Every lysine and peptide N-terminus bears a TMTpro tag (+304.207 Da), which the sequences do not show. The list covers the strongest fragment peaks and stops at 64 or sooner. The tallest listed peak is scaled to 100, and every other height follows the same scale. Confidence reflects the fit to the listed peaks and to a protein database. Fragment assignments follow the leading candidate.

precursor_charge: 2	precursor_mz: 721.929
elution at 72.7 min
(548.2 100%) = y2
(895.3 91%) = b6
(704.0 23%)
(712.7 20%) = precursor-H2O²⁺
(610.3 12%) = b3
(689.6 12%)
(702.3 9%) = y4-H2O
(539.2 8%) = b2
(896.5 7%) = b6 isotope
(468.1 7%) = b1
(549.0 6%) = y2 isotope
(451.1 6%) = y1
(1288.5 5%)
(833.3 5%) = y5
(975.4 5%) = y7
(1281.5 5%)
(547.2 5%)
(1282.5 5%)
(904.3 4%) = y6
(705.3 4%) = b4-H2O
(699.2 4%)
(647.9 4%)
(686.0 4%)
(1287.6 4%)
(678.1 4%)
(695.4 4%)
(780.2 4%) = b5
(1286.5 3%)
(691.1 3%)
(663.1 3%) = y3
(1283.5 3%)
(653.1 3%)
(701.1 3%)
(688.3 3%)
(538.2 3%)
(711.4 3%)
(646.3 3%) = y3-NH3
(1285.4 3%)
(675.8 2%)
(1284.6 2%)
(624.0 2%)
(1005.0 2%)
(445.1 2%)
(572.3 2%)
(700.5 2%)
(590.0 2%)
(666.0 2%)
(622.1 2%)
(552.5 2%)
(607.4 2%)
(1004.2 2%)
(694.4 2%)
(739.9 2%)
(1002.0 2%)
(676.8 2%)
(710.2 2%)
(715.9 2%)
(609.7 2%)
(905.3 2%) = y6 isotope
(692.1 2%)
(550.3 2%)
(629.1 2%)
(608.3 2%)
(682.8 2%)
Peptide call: YAALGDPK
Assignment confidence: 0.98
Modified residues: only the fixed ones
Formula: C54[13C]14H109N11[15N]4O18
Calculated mass: 1441.8426 Da
Bond coverage: 6 of 7
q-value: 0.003
Protein's organism: Homo sapiens
Residues the ladder does not order: L4-G5

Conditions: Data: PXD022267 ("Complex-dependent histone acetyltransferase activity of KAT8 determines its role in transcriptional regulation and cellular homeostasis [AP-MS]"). In terms of species, the sample is from Homo sapiens. Conditions of this sample: strain: THP-1; material: cells, anti-FLAG immunoprecipitate; treatment: anti-FLAG pull-down; mixed bait: parental, FLAG-KANSL2, FLAG-KANSL3, FLAG-KAT8. For digestion, trypsin was used. The fragmentation method was CID, and the measurements were made on Orbitrap Fusion Lumos. Low-resolution MS/MS; allow 0.5 m/z on fragment masses.